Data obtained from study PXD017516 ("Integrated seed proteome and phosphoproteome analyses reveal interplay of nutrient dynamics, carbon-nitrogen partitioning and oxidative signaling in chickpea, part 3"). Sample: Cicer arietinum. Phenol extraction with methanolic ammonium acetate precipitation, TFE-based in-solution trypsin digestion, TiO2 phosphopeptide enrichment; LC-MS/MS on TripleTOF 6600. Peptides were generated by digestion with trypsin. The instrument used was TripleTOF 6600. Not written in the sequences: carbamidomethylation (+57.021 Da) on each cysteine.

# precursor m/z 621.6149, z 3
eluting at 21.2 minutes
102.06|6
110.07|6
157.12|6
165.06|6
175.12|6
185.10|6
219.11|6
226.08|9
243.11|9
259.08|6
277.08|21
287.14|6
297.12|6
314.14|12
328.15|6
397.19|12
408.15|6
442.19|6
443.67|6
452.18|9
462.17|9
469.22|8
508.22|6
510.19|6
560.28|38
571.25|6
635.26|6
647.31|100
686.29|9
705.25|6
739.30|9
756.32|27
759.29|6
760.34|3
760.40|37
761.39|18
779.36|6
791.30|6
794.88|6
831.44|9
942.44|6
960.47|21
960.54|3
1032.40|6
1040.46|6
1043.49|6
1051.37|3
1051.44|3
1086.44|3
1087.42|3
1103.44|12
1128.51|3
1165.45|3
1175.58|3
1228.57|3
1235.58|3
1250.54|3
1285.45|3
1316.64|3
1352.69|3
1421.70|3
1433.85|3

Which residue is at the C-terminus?
The residue is arginine (R).

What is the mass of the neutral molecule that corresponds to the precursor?
First m/z − 1.00728, then × 3: 1861.823 Da.

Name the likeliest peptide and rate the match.
1. NQAQENAM(+15.99)EAISGAQER (0.99)

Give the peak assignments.
y1 at 175.12 | b2-17 at 226.08 | b2 at 243.11 | int M(+15.99)E-18 at 259.08 | int M(+15.99)E at 277.08 | b3-17 at 297.12 | b3 at 314.14 | int ENAM(+15.99) at 462.17 | y5 at 560.28 | b5 at 571.25 | y6 at 647.31 | b7-17 at 739.30 | b7 at 756.32 | y7 at 760.40 | y8 at 831.44 | y9 at 960.47 | b9 at 1032.40 | b10 at 1103.44

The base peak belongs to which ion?
m/z 647.31 is labelled y6, which refers to the last 6 residues (SGAQER), charge 1+.

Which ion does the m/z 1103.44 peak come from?
mz=1103.44; ion=b10; description=the first 10 residues (NQAQENAMEA), charge 1+

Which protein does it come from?
Seed biotin-containing protein SBP65 (LOC101504303, A0A1S2XET4), residues 222 to 238.